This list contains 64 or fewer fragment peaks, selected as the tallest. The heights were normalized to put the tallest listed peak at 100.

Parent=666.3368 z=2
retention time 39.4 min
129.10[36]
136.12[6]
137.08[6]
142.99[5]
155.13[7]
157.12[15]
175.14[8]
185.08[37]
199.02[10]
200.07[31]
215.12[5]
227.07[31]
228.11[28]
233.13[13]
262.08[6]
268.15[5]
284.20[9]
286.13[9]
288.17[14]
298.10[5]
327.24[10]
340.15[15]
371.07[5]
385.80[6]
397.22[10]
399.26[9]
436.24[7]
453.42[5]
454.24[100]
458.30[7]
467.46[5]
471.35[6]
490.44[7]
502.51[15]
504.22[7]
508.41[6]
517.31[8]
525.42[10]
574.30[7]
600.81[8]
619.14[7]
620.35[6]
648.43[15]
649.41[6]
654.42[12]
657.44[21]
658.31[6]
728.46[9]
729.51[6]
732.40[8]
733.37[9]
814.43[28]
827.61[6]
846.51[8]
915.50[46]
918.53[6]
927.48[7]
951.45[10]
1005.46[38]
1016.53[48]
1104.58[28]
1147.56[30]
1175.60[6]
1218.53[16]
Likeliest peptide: IAMTTC(cam)EQIVR(+10) - very high
Mods: carbamidomethylation on C6 and a heavy SILAC label on R11
Elemental formula: C48[13C]6H96N12[15N]4O18S2
Calculated monoisotopic mass: 1330.6613 Da
Matched intensity: 37%
Backbone bonds with an ion: 9 of 10
From protein: CCR4-NOT transcription complex subunit 1 (CNOT1, A5YKK6)
Location: 1415-1425
Protein's organism: Homo sapiens
Observed mass: 1330.659 Da
Order not fixed by the main ion series: V10-R11
Assignments: a2 = 157.12, y1 or b2 = 185.08, y2 = 284.20, a3 = 288.17, b3-18 = 298.10, y3 = 397.22, b4-18 = 399.26, y7^2 = 458.30, y4-17 = 508.41, y4 = 525.42, y9^2 = 574.30, y10-18^2 = 600.81, y5 = 654.42, parent-18^2 = 657.44, y6 = 814.43, y7 = 915.50, b8-17 = 918.53, y8 = 1016.53, y9 or b10 = 1147.56, y10 = 1218.53

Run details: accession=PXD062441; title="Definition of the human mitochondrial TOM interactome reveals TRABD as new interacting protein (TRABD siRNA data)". The material is from Homo sapiens. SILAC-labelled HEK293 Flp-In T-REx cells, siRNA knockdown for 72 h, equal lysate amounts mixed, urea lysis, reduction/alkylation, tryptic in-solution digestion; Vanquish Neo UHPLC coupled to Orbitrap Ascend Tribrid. Sample conditions: strain: HEK293 Flp-In T-REx; material: whole cell lysate; medium: SILAC DMEM high glucose with 10% dialyzed FBS; time: 72 h after siRNA transfection; silac mix: TRABD siRNA versus non-targeting siRNA. The digesting enzyme was trypsin. Instrument: Orbitrap Ascend, HCD. Fragment m/z values are accurate only to about 0.5.